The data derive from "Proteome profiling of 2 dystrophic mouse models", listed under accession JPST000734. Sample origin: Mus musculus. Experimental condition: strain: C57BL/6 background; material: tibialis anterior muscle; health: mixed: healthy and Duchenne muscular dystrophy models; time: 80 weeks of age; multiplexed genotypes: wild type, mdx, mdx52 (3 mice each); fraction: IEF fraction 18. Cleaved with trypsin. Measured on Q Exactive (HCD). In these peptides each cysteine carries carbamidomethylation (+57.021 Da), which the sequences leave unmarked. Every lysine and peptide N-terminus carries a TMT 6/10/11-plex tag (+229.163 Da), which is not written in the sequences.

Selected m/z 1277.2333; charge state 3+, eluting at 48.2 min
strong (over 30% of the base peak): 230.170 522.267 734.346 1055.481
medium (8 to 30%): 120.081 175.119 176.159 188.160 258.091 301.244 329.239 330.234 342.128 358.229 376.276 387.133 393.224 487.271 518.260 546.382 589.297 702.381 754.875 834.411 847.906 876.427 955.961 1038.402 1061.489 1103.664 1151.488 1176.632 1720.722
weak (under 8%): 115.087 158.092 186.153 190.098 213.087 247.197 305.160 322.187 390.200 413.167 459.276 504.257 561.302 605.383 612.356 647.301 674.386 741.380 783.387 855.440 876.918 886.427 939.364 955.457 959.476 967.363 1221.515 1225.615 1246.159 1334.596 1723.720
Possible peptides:
1. QECCCALKGEGWGDPCELCPTEPDEAFR 99%
Modifications: only the fixed ones
Mass error: +1.7 ppm
Bonds covered: 18 of 27
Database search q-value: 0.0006
Source protein: Fibrillin-1 (Fbn1, Q61554)
Measured neutral mass: 3828.678 Da
Order taken from the database: G11-D14, P15-E17, P20-E22, P23-D24
Assigned peaks: Imm-F 120.081 | y1-NH3 158.092 | y1 175.119 | internal DP 213.087 | intact tag 230.170 | internal PC 258.091 | y2-NH3 305.160 | y2 322.187 | a1 330.234 | internal EPD 342.128 | b1 358.229 | internal PCE 387.133 | y3 393.224 | internal PDEA 413.167 | a2 459.276 | b2 487.271 | y4-H2O 504.257 | y4 522.267 | b3 647.301 | y6 734.346 | b8 2+ 754.875 | b9 2+ 783.387 | b10 2+ 847.906 | a5 939.364 | b5 967.363 | b6 1038.402 | b14 2+ 1055.481 | y9 1061.489 | b7 1151.488 | y10 1221.515 | y11 1334.596 | y14 1720.722